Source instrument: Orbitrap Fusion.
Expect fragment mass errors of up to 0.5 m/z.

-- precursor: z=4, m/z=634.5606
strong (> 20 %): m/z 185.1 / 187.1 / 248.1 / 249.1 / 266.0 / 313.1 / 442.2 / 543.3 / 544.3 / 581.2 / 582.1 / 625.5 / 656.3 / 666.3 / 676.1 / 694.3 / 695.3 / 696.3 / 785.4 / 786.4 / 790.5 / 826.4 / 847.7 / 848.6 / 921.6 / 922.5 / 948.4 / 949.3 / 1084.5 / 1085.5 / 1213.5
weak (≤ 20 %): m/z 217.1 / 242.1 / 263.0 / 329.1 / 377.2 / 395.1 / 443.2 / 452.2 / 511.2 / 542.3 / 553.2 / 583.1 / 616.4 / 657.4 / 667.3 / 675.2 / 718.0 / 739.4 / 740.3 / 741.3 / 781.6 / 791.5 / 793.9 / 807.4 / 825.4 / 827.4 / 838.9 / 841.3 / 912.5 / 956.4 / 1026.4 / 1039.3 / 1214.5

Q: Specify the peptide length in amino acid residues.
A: 20 residues in total.

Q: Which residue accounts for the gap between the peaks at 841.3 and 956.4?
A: The difference is 115.1, which corresponds to aspartate (D), residue mass 115.0.

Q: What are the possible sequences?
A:
- HQEGEIFDTEK[Label:13C(6)15N(2)]EK[Label:13C(6)15N(2)]YEITEQR[Label:13C(6)15N(4)], probability 99%

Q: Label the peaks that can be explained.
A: 185.1 is y1, 248.1 is b2-H2O, 266.0 is b2, 313.1 is y2, 377.2 is b3-H2O, 395.1 is b3, 442.2 is y3, 443.2 is y3 M+1, 452.2 is b4, 543.3 is y4, 544.3 is y4 M+1, 553.2 is a5, 581.2 is b5, 656.3 is y5, 657.4 is y5 M+1, 666.3 is a6 or y10-H2O²⁺, 675.2 is y10²⁺, 694.3 is b6, 695.3 is b6 M+1, 785.4 is y6, 786.4 is y6 M+1, 790.5 is y12²⁺, 841.3 is b7, 847.7 is y13²⁺, 921.6 is y14²⁺, 948.4 is y7, 949.3 is y7 M+1, 956.4 is b8, 1084.5 is y8, 1085.5 is y8 M+1, 1213.5 is y9, 1214.5 is y9 M+1

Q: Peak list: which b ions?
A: b2, b3, b4, b5, b6, b7 and b8.